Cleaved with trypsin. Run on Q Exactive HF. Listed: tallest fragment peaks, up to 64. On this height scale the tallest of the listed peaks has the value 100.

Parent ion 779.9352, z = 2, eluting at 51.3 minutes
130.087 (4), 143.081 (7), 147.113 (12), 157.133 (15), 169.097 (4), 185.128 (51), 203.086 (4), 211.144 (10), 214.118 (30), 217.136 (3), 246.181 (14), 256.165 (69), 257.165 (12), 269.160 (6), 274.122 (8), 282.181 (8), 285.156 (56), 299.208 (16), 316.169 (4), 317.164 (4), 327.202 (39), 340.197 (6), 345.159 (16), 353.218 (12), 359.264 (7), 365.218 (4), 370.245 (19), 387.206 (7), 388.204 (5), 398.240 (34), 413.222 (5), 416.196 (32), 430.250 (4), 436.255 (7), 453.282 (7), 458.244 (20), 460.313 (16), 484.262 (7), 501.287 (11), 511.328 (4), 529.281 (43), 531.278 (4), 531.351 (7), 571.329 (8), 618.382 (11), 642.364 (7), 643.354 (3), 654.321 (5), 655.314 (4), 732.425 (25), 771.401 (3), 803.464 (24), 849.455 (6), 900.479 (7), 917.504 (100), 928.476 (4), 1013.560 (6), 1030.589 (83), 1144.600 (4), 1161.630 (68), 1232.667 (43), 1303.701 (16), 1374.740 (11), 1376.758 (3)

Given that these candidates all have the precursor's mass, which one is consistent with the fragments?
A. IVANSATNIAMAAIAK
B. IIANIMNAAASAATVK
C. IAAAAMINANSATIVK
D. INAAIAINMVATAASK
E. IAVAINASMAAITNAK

Candidate C. Matched b and y ions: 4 for A, 2 for B, 20 for C, 1 for D and 4 for E.

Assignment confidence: confident
Peak identities: 130.087: y1-NH3, 143.081: internal-AA, 147.113: y1, 157.133: a2, 185.128: b2, 203.086: internal-AM, 214.118: internal-AAA, 246.181: y2, 256.165: b3, 274.122: internal-AAM, 285.156: internal-AAAA, 299.208: a4, 316.169: internal-AMI, 327.202: b4, 345.159: internal-AAAM, 359.264: y3, 370.245: a5, 387.206: internal-AAMI, 398.240: b5, 460.313: y4, 501.287: a6, 529.281: b6, 531.351: y5, 618.382: y6, 642.364: b7, 643.354: y13-H2O^2, 732.425: y7, 803.464: y8, 900.479: y9-NH3, 917.504: y9, 1013.560: y10-NH3, 1030.589: y10, 1144.600: y11-NH3, 1161.630: y11, 1232.667: y12, 1303.701: y13, 1374.740: y14